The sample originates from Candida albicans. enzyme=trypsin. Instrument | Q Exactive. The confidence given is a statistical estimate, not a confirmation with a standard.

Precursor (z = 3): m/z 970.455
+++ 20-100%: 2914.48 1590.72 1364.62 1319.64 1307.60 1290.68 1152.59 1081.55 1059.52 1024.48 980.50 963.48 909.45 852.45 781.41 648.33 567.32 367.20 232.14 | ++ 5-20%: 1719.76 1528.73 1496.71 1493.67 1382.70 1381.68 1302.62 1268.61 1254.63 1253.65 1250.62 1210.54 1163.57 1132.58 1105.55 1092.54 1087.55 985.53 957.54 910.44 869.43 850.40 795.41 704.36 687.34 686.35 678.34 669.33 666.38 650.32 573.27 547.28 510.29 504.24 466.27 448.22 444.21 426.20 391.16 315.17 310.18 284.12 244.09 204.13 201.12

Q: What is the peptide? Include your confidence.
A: QVAEKEGATYIEPEGPWDNFTVTDGR [0.99]

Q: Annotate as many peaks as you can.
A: {"1590.72": "y14", "1307.60": "y11", "1024.48": "y9", "909.45": "y8", "1364.62": "y12", "648.33": "y6", "1059.52": "b10-18", "232.14": "y2", "1319.64": "b12", "448.22": "y4", "795.41": "y7", "444.21": "EKEG internal", "547.28": "y5", "1493.67": "y13", "1210.54": "y10", "284.12": "PEG internal", "850.40": "b16^2+", "315.17": "KEG internal", "1302.62": "b12-17", "1528.73": "b14-17", "1719.76": "y15"}

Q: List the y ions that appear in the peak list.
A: y2, y4, y5, y6, y7, y8, y9, y10, y11, y12, y13, y14 and y15.

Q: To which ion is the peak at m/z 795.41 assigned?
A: The identity of the m/z 795.41 peak is y7: the last 7 residues (FTVTDGR), charge 1+.

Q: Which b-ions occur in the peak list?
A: b12 and b16.

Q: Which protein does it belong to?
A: Glyoxalase 3 (GLX3, Q5AF03), residues 187 to 212.